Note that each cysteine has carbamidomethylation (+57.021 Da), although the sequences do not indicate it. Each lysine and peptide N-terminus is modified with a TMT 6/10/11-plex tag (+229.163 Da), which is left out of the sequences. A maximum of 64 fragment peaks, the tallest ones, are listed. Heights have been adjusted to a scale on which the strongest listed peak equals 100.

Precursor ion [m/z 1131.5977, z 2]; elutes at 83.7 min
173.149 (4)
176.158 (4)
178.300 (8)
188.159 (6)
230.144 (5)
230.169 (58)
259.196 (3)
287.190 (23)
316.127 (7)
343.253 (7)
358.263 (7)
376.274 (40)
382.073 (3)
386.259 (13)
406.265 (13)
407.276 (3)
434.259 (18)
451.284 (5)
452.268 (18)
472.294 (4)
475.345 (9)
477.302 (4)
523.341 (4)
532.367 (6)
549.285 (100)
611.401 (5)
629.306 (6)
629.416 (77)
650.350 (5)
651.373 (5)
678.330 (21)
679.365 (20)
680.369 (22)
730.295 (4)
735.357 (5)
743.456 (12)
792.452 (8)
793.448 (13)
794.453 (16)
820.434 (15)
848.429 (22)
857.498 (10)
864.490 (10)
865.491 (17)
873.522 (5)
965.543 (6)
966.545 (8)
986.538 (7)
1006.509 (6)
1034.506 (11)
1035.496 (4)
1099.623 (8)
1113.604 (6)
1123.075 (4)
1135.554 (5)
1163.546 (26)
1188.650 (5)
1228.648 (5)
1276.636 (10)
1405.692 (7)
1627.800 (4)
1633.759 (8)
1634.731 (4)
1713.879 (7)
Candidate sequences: {"GFN[Deamidated]EGLWEIENNPGVK": 0.99}
PTMs: deamidation on N3 | Formula: C97[13C]8H158N22[15N]2O31 | Monoisotopic mass: 2261.1734 Da | Precursor error: +3.3 ppm | Cleavages seen: 15 of 15 | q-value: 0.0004 | Measured neutral mass: 2261.181 Da | Order not shown by the fragments: none
Fragment assignments:
376.274: y1
475.345: y2
532.367: y3
629.416: y4
743.456: y5
857.498: y6
986.538: y7
1099.623: y8
1228.648: y9
1713.879: y13
287.190: b1
434.259: b2
549.285: b3
678.330: b4
735.357: b5
848.429: b6
1034.506: b7
1163.546: b8
1276.636: b9
1405.692: b10
1633.759: b12
358.263: y1-H2O
611.401: y4-H2O
259.196: a1
406.265: a2
820.434: a6
1006.509: a7
1135.554: a8
1123.075: precursor-NH3++
316.127: internal WE
230.169: cleaved tag

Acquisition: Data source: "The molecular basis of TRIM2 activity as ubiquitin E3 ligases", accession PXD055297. Species listed for the study: Homo sapiens and Mus musculus. Digestion of the proteins employed trypsin. Fragmentation mode: HCD.